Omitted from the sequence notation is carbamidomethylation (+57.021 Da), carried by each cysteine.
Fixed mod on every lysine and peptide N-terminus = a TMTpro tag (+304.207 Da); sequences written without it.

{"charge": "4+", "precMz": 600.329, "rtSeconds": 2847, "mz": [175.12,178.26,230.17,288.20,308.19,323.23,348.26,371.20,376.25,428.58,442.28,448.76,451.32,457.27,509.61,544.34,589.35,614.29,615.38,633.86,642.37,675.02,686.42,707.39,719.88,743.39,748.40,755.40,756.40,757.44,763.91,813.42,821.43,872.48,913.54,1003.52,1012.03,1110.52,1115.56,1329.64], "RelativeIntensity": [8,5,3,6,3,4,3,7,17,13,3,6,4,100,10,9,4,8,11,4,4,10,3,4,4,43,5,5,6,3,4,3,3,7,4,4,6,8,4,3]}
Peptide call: APAAAADAGDVRDPARFPGLR
Conf.: 0.99
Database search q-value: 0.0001; Protein match: Uncharacterized protein C1orf198 homolog (Q8C3W1); Residues: 79-99
Peak identities:
mz,ion
175.12,y1
288.20,y2
348.26,a1
371.20,int. DVR
376.25,b1
428.58,y11³⁺
442.28,y4
448.76,y8-NH3²⁺
457.27,y8²⁺
509.61,y14³⁺
544.34,b3
589.35,y5
615.38,b4
633.86,y11-NH3²⁺
642.37,y11²⁺
675.02,y20³⁺
686.42,b5
719.88,y13-NH3²⁺
743.39,b13²⁺
755.40,y14-NH3²⁺
763.91,y14²⁺
821.43,y15²⁺
872.48,b7
913.54,y8
1003.52,y20-NH3²⁺
1012.03,y20²⁺
1115.56,b10

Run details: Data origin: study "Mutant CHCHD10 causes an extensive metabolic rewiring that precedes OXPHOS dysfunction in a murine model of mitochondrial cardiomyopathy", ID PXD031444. Species of origin: Mus musculus. The sample: material: heart. Proteins were digested with trypsin. Instrument: Orbitrap Fusion Lumos, HCD.